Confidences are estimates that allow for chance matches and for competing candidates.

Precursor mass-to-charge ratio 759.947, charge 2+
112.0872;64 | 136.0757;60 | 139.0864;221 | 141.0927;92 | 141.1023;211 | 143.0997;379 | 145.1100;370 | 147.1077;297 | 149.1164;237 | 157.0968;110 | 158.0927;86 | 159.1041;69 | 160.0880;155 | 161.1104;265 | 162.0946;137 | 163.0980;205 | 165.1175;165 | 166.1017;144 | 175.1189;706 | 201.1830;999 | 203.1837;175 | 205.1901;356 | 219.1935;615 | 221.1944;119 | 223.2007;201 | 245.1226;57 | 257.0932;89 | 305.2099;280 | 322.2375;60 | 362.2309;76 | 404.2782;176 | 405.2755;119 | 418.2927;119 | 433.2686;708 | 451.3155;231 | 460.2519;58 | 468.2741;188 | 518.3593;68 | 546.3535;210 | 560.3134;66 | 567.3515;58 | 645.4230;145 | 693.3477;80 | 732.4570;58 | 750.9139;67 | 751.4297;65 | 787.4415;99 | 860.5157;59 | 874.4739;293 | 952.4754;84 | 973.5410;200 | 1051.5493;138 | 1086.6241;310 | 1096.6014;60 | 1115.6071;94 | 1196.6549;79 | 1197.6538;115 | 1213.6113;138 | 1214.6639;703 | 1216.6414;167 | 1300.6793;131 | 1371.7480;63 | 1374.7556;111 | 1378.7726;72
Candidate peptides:
  [+304.2054]-QLVSGAVAGAVSR (confident, 99%)
Modified residues: an iTRAQ 8-plex tag on the N-terminus | Calculated monoisotopic mass: 1517.8832 Da | Backbone bonds with an ion: 7 of 12 | Source protein: Calcium-binding mitochondrial carrier protein SCaMC-1-like (A0A3Q1H2N4) | Position in protein: 196-208 | Species: Acanthochromis polyacanthus | Observed mass: 1517.879 Da
What each peak is: y1+ (175.1189), y6+ (560.3134), y9+ (787.4415), y10+ (874.4739), y11+ (973.5410), y12+ (1086.6241), b1+ (433.2686), b2+ (546.3535), b3+ (645.4230), b4+ (732.4570), b6+ (860.5157), y1-NH3+ (158.0927), y2-NH3+ (245.1226), a1+ (405.2755), a2+ (518.3593), precursor-NH3++ (751.4297), immonium R-NH3 (112.0872), whole tag (305.2099)

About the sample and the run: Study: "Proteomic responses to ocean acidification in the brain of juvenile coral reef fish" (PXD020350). The analysed material came from Acanthochromis polyacanthus. The sample: material: whole brain; time: juvenile, 5 weeks old; extract: protein, tryptic peptides, SCX fractionated; mixed channels: control and elevated CO2 (short-term, long-term, inter-generational) for sensitive and tolerant parental phenotypes. Proteins were subjected to digestion with trypsin. Instrument = Q Exactive HF.